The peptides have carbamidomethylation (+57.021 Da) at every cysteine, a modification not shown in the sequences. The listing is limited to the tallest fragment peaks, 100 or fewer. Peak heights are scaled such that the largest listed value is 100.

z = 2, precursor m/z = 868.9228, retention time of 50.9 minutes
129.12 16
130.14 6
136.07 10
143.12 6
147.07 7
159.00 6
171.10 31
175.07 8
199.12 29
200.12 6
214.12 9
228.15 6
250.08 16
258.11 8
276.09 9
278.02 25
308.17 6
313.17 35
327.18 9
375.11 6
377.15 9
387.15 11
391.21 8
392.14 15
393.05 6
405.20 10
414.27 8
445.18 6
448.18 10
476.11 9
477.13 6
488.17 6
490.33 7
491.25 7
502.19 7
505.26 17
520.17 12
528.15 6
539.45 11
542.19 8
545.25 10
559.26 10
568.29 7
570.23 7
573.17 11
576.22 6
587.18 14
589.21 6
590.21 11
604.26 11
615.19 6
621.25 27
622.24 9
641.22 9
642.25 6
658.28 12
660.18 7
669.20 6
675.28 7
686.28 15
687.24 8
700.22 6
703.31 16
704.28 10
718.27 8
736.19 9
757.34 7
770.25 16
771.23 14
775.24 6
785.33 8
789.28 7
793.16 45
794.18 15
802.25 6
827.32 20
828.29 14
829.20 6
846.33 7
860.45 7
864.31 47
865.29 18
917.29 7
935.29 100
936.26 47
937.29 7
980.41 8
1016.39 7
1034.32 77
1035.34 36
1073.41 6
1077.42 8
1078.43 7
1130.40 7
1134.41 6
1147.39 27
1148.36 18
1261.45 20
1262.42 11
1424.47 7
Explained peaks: 129.12 y1-H2O, 136.07 imm Y, 147.07 y1, 171.10 a2, 199.12 b2, 258.11 y2-H2O, 276.09 y2, 313.17 b3, 387.15 y3-H2O, 405.20 y3, 448.18 a4, 476.11 b4, 502.19 y4-H2O, 520.17 y4, 573.17 b5-NH3, 590.21 b5, 604.26 y5-NH3, 621.25 y5, 622.24 y5 isotope, 675.28 a6, 686.28 b6-NH3, 687.24 b6-NH3 isotope, 703.31 b6, 718.27 y6-H2O, 736.19 y6, 775.24 y7-H2O, 785.33 b7-NH3, 793.16 y7, 794.18 y7 isotope, 802.25 b7, 846.33 y8-H2O, 864.31 y8, 865.29 y8 isotope, 917.29 y9-H2O, 935.29 y9, 936.26 y9 isotope, 1016.39 y10-H2O, 1034.32 y10, 1035.34 y10 isotope, 1130.40 y11-NH3, 1147.39 y11, 1148.36 y11 isotope, 1261.45 y12, 1262.42 y12 isotope, 1424.47 y13
Top candidate: VVNYNLVAAGDTDEEK - 0.99
Calculated monoisotopic mass: 1735.8265 Da | Mass error: +2.6 ppm | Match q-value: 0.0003 | Protein: Calponin-homology (CH) domain-containing protein (A0A913YPS9) | Protein's organism: Exaiptasia diaphana | Observed mass: 1735.831 Da

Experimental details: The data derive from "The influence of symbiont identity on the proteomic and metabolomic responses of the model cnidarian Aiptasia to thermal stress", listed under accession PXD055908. Sample from Exaiptasia diaphana. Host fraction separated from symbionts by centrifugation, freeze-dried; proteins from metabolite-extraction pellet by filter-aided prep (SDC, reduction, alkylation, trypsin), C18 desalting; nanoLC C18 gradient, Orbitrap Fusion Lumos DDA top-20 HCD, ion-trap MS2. Sample conditions: material: host tissue fraction (symbionts removed). Proteolysis was carried out with trypsin. The mass spectrometer used was Orbitrap Fusion Lumos, with HCD as the fragmentation method. Fragments were measured at unit resolution, so match them within 0.5 m/z.